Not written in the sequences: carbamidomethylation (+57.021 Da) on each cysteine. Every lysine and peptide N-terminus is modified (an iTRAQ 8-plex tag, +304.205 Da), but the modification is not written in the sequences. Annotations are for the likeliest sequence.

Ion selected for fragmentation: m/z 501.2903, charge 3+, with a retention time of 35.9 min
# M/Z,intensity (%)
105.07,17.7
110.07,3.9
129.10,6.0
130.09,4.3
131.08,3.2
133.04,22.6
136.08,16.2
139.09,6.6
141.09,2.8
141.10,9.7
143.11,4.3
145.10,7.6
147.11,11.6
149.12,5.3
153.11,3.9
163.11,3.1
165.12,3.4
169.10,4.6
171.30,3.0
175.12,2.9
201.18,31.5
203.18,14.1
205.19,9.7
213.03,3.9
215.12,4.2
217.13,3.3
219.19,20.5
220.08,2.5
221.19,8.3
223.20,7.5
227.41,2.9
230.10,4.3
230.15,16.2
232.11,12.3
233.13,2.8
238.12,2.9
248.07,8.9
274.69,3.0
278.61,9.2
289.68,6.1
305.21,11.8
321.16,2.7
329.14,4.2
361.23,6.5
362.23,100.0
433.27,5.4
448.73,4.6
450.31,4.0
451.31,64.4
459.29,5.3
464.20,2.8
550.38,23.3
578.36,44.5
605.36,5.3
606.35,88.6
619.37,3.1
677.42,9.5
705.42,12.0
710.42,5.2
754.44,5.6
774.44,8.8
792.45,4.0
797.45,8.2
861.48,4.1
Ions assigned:
451.31,y1 +K
550.38,y2 +V
710.42,y3 +C
797.45,y4 +S
362.23,b1 +G
459.29,b2 +P
606.35,b3 +F
705.42,b4 +V
792.45,b5 +S
774.44,b5-H2O
578.36,a3
677.42,a4
220.08,int(SC-CO)
248.07,int(SC)
133.04,C(cam) immonium
305.21,intact tag
Candidate: GPFVSCVK
Conf.: 0.99
Formula: C54[13C]14H112N16[15N]2O17S | Backbone bonds with an ion: 7 of 7 | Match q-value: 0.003 | Neutral mass: 1500.849 Da | Order not fixed by the main ion series: none

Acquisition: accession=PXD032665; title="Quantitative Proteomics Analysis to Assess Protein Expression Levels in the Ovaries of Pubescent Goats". Sample: Capra hircus. Conditions of this sample: strain: Anhui white goat; material: ovary; itraq mix: prepubertal and pubertal ovaries. Proteolytic enzyme: trypsin. MS used: Q Exactive HF.